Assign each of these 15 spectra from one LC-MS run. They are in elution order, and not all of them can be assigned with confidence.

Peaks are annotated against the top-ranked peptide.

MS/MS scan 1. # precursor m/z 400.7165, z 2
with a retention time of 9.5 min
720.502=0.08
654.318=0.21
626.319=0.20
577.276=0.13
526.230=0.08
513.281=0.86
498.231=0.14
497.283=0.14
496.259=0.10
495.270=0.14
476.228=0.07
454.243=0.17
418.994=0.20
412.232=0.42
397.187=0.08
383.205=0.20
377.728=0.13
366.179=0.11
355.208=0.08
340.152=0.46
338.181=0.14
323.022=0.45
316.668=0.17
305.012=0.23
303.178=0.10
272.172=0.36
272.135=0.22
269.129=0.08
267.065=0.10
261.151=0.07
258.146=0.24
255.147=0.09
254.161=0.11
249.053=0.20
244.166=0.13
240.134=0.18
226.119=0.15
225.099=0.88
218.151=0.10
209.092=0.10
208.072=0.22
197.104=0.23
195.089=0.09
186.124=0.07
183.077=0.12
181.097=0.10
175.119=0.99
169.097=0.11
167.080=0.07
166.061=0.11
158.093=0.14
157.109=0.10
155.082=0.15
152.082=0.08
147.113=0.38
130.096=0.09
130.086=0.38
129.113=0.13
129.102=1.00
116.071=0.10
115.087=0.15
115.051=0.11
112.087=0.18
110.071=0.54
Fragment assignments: no ion series assigned
Peptide matches: no confident match

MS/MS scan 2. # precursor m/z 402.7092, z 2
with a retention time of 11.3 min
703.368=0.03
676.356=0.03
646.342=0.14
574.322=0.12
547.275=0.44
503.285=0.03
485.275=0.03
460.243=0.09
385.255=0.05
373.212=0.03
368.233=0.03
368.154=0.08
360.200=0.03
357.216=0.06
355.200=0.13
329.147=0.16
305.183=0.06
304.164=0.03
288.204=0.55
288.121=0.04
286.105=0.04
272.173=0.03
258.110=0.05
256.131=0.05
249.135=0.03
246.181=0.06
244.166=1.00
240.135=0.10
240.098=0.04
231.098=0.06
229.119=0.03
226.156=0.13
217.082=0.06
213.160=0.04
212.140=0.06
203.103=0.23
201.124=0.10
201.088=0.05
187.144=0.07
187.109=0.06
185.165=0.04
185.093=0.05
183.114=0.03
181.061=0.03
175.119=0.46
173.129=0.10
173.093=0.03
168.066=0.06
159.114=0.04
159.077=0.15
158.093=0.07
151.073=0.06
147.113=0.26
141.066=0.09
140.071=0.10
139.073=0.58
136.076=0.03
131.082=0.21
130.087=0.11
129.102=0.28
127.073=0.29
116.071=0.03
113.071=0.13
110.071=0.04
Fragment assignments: 129.102 [y1-18], 130.087 [y1-17], 131.082 [a2], 141.066 [b2-18], 147.113 [y1], 159.077 [b2], 226.156 [y2-18], 240.135 [b3-18], 244.166 [y2], 355.200 [y3-18], 373.212 [y3], 460.243 [y4], 547.275 [y5], 646.342 [y6]
Peptide matches:
* GTVSSEPK (confidence 98%)
Order taken from the database: G1-T2

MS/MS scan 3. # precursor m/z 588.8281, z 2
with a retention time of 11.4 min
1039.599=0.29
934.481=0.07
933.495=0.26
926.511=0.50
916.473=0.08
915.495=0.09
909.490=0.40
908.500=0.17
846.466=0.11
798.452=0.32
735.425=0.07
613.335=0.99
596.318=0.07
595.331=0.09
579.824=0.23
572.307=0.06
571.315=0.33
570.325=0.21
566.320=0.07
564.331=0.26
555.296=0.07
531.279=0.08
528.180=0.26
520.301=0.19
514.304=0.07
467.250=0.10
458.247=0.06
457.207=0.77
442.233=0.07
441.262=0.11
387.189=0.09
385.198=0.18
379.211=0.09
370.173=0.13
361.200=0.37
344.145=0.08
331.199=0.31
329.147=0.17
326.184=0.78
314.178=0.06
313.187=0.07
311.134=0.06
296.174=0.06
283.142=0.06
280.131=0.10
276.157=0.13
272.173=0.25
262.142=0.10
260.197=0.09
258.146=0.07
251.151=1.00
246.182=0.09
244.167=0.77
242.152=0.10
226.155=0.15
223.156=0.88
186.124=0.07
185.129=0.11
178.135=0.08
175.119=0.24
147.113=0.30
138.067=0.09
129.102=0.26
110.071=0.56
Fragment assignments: 110.071 [immonium H], 129.102 [y1-18], 147.113 [y1], 223.156 [a2], 251.151 [b2], 260.197 [y2], 520.301 [y8^2], 579.824 [parent-18^2], 908.500 [y7-18], 909.490 [y7-17], 926.511 [y7], 1039.599 [y8]
Peptide matches:
* HLPYRSYLK (confidence 45%)
* other (confidence 55%)

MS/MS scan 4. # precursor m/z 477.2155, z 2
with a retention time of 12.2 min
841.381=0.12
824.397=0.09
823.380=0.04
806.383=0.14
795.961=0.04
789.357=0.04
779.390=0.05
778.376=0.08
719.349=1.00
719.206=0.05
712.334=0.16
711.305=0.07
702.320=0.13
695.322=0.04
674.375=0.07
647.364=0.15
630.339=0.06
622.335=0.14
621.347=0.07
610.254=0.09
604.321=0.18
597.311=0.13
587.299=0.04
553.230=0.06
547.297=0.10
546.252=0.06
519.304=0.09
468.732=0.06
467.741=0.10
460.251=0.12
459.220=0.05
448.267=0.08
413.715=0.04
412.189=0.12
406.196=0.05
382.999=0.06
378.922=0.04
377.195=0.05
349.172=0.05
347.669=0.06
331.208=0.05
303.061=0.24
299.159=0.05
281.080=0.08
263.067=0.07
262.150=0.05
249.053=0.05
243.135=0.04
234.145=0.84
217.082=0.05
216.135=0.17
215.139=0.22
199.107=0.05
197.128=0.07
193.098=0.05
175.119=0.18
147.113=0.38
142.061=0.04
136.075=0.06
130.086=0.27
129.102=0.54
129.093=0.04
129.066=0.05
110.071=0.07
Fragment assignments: 129.102 [y1-18], 130.086 [y1-17], 147.113 [y1], 215.139 [a2], 243.135 [b2], 546.252 [y6-64], 553.230 [y5], 610.254 [y6], 711.305 [y7], 806.383 [y8-18], 824.397 [y8]
Peptide matches:
* ELTGGSM[+15.9949]DK (confidence 85%)
* other (confidence 15%)
Order taken from the database: G5-D8

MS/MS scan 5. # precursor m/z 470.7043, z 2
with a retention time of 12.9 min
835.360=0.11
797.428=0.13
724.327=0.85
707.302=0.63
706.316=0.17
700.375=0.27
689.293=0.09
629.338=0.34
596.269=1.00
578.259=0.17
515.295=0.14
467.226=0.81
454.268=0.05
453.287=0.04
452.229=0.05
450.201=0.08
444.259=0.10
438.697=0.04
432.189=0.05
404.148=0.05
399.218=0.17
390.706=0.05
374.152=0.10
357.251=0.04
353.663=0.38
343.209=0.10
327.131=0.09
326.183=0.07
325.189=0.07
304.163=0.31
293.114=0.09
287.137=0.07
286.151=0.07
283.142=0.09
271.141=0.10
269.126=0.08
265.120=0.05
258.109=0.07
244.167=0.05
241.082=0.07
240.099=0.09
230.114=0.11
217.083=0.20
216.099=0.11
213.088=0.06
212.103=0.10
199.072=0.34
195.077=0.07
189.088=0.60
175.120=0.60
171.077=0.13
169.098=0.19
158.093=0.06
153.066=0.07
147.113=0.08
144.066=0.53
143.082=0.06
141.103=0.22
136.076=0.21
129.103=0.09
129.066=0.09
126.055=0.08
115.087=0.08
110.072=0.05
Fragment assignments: 129.103 [y1-18], 147.113 [y1], 189.088 [a2], 199.072 [b2-18], 217.083 [b2], 327.131 [b3-18], 353.663 [y6-18^2], 578.259 [y5-18], 596.269 [y5], 706.316 [y6-18], 707.302 [y6-17], 724.327 [y6]
Peptide matches:
* ESQSSM[+15.9949]QK (confidence 30%)
* other (confidence 70%)
Another precursor seems to contribute: AAPANATPAR/2 at m/z 470.25, with 143.082 [b2], 175.120 [y1], 343.209 [y3], 444.259 [y4], 515.295 [y5], 629.338 [y6], 700.375 [y7], 797.428 [y8]

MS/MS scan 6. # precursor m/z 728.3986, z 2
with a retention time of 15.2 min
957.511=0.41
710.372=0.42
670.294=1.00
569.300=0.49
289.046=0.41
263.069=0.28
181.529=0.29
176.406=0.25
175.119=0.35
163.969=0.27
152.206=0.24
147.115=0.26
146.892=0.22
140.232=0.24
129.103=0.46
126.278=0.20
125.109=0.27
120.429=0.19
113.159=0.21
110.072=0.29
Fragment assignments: no ion series assigned
Peptide matches: no peptide assigned

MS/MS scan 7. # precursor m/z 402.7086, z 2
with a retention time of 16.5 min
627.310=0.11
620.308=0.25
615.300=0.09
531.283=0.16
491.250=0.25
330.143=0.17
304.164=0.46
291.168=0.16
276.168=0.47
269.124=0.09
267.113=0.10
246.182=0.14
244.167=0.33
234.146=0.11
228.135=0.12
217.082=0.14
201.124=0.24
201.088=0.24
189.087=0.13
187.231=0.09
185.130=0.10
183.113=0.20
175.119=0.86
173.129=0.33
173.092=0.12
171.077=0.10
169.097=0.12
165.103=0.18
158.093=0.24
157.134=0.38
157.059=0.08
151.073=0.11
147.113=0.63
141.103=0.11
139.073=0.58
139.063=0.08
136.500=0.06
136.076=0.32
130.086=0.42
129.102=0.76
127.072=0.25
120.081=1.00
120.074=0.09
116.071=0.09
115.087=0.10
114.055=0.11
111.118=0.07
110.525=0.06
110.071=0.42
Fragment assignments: 114.055 [b1], 129.102 [y1-18], 130.086 [y1-17], 147.113 [y1], 234.146 [y2], 291.168 [y3], 491.250 [y5]
Peptide matches:
* [+42.0106]-ATVAEGSK (confidence 70%)
* other (confidence 30%)

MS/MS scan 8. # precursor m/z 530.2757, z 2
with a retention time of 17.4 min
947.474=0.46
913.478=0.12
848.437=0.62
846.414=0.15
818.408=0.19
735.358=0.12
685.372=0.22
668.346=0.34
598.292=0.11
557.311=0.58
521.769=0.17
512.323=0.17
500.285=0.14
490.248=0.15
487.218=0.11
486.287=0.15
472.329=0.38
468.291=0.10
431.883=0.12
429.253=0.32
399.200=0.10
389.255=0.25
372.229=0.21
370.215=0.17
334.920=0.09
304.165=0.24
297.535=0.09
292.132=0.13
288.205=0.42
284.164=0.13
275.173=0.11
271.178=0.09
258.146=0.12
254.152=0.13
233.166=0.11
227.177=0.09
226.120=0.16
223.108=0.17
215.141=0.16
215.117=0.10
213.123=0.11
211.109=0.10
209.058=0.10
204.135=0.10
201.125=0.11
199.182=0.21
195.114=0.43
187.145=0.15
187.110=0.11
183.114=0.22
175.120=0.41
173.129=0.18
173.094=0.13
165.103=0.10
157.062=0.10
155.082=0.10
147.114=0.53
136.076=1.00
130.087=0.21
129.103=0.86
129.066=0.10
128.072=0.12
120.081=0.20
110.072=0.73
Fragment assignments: 175.120 [y1], 304.165 [y2], 370.215 [b3], 521.769 [parent-17^2], 818.408 [y6], 913.478 [y7-18]
Peptide matches:
* QIQEEKER (confidence 35%)
* other (confidence 65%)

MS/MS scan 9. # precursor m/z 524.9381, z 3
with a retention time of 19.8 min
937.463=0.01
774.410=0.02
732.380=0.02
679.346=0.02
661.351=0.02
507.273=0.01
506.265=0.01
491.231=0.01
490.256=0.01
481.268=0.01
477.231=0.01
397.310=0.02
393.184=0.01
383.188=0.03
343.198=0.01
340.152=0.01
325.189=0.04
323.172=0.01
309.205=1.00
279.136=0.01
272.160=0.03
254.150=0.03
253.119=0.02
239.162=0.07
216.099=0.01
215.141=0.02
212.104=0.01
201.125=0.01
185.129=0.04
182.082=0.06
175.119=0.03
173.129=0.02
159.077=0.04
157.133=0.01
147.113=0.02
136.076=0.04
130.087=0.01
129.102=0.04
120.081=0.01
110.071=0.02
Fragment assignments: no ion series assigned
Peptide matches: no confident match

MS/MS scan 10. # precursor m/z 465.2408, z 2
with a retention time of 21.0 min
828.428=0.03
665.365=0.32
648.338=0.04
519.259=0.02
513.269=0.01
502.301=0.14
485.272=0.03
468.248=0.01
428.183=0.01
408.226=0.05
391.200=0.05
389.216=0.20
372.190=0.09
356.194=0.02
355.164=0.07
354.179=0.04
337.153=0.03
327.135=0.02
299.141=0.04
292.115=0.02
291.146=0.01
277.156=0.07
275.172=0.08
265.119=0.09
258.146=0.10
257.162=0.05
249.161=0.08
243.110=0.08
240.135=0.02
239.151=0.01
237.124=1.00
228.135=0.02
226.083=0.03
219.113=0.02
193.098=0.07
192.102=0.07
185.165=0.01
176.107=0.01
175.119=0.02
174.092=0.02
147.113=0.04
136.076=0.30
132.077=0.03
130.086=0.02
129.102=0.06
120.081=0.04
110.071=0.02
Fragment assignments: 129.102 [y1-18], 130.086 [y1-17], 136.076 [immonium Y], 147.113 [y1], 228.135 [internal LN], 237.124 [a2], 243.110 [internal NQ], 249.161 [internal YL-28], 257.162 [y2-18], 258.146 [y2-17], 265.119 [b2], 275.172 [y2], 277.156 [internal YL], 299.141 [internal YY-28], 327.135 [internal YY], 356.194 [internal LNQ], 372.190 [y3-17], 389.216 [y3], 391.200 [internal YLN], 428.183 [b3], 485.272 [y4-17], 502.301 [y4], 519.259 [internal YLNQ], 648.338 [y5-17], 665.365 [y5], 828.428 [y6]
Peptide matches:
* TYYLNQK (confidence 95%)
Order taken from the database: none

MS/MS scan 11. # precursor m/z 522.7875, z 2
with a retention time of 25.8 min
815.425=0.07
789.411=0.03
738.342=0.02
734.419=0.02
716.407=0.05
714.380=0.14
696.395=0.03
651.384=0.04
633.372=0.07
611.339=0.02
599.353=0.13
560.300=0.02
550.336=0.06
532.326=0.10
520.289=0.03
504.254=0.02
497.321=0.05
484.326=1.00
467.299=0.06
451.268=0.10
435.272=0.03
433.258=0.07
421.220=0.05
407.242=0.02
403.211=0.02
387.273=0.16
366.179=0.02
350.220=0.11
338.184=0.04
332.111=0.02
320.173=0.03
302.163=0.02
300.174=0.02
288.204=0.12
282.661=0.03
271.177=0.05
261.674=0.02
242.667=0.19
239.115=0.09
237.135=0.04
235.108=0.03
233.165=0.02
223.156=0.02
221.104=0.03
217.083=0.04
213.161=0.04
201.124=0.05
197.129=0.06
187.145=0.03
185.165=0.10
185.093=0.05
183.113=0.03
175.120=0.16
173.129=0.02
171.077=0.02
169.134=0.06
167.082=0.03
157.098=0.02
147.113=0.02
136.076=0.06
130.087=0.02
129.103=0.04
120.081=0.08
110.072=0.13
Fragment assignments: 175.120 [y1], 714.380 [b7], 789.411 [y7]
Peptide matches:
* AAILESEGVR (confidence 25%)
* KEAADEILR (confidence 10%)
* other (confidence 65%)
More than one sequence is compatible with the scan.
Another precursor seems to contribute: IVHTVTTTDDPVIR/3 at m/z 522.95, with 213.161 [b2], 288.204 [y2], 350.220 [b3], 387.273 [y3], 451.268 [b4], 484.326 [y4], 550.336 [b5], 599.353 [y5], 651.384 [b6], 815.425 [y7]

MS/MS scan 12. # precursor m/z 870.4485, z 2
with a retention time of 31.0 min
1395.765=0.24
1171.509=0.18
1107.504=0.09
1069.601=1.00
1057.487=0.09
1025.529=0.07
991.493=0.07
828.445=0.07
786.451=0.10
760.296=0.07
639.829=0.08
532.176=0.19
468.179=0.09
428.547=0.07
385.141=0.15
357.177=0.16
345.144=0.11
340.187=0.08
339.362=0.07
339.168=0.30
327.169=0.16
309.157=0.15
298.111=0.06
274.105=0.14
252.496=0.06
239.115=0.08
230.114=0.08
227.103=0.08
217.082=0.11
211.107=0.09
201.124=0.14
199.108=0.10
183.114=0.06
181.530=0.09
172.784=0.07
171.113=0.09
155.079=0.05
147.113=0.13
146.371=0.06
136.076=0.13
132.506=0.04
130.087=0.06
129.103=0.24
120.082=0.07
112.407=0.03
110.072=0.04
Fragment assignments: 217.082 [b2], 274.105 [b3], 309.157 [internal PTQ-18], 327.169 [internal PTQ], 345.144 [b4], 786.451 [y6], 1069.601 [y9], 1395.765 [y12]
Peptide matches:
* TDGAPTQPSVLELQQR (confidence 80%)
* other (confidence 20%)

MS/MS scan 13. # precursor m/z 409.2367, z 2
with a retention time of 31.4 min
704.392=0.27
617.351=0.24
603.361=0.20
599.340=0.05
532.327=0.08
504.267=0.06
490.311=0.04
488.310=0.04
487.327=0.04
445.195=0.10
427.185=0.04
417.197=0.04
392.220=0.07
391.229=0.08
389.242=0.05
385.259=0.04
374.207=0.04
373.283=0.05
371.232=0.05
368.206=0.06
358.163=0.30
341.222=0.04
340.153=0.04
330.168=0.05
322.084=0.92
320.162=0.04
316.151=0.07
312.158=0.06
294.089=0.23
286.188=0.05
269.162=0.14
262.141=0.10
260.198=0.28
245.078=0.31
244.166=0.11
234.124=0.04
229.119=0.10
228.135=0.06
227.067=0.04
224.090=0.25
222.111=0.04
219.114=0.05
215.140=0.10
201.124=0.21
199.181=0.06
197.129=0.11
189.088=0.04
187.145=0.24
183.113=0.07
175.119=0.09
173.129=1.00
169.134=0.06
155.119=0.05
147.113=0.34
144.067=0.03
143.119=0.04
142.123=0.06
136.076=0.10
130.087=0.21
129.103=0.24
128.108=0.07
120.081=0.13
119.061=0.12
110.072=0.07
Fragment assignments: no ion series assigned
Peptide matches: unidentified

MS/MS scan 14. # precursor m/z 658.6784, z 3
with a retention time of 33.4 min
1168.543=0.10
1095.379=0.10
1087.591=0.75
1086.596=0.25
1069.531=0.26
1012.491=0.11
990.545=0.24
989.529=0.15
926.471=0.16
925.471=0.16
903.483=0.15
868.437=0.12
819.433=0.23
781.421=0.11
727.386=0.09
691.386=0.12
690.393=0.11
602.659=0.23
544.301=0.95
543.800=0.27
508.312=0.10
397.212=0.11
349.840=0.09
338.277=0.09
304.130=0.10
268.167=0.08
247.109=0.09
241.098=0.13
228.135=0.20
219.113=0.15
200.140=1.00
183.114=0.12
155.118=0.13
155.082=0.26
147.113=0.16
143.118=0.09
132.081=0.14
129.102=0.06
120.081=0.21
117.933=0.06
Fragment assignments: no ion series assigned
Peptide matches: no confident match

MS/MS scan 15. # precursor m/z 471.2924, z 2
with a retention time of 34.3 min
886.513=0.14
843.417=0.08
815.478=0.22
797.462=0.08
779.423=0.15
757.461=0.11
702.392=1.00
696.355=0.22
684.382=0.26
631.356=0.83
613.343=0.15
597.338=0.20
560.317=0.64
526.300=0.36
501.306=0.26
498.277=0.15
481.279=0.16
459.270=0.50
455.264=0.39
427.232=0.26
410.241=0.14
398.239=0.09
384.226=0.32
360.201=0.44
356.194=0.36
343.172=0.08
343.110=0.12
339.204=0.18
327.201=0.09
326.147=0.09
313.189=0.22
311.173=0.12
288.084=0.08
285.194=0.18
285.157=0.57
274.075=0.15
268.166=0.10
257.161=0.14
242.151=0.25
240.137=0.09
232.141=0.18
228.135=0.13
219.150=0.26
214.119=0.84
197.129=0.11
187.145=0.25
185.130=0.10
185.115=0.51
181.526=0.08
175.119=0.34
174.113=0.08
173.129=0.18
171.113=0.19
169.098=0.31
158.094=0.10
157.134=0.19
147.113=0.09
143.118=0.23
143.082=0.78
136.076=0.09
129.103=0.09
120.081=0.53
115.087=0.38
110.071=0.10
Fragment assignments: 143.118 [a2], 158.094 [y1-17], 171.113 [b2], 175.119 [y1], 228.135 [b3], 327.201 [b4], 384.226 [b5], 455.264 [b6]
Peptide matches:
* LGGVGARRR (confidence 65%)
* other (confidence 35%)
Another precursor seems to contribute: AAAVAAAAIAATVQGR/3 at m/z 471.27, with 143.082 [b2], 214.119 [b3], 232.141 [y2], 313.189 [b4], 360.201 [y3], 459.270 [y4], 526.300 [b7], 560.317 [y5], 597.338 [b8], 631.356 [y6], 702.392 [y7], 815.478 [y8], 886.513 [y9]

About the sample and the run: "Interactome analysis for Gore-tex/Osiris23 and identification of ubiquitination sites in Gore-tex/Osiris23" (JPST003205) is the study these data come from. The sample derives from Drosophila melanogaster. Recorded for this sample: strain: Schneider 2 (S2) cells; material: cultured cells; medium: Sf-900II serum-free medium. For digestion, trypsin was used.